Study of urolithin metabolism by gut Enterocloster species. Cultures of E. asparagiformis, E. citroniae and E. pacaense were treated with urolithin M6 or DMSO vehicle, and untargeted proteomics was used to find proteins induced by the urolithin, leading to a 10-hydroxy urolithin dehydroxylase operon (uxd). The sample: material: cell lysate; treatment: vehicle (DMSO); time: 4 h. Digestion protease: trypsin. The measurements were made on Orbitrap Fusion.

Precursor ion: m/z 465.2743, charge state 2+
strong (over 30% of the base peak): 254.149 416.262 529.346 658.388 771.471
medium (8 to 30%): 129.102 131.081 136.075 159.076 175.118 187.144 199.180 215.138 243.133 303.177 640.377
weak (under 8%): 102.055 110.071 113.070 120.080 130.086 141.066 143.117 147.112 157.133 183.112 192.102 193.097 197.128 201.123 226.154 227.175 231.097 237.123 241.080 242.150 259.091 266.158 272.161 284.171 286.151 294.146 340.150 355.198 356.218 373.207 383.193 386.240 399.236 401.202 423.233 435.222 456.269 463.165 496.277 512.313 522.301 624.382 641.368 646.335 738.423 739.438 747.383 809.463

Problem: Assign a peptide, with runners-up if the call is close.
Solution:
1) GTLELLQR (secure, 99%)

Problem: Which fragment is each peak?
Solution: 175.118 y1, 303.177 y2, 416.262 y3, 529.346 y4, 658.388 y5, 771.471 y6, 386.240 y6^2, 159.076 b2, 272.161 b3, 401.202 b4, 286.151 y2-NH3, 399.236 y3-NH3, 640.377 y5-H2O, 141.066 b2-H2O, 254.149 b3-H2O, 383.193 b4-H2O, 496.277 b5-H2O, 131.081 a2, 373.207 a4, 456.269 precursor-H2O^2, 187.144 internal TL-CO, 197.128 internal TL-H2O, 215.138 internal TL, 242.150 internal LQ, 243.133 internal LE, 102.055 E immonium
Another precursor seems to contribute: LIEEVANLNIHK, 3+, precursor 464.93. Ions: 147.112 y1, 227.175 b2, 284.171 y2, 356.218 b3, 624.382 y5, 738.423 y6, 809.463 y7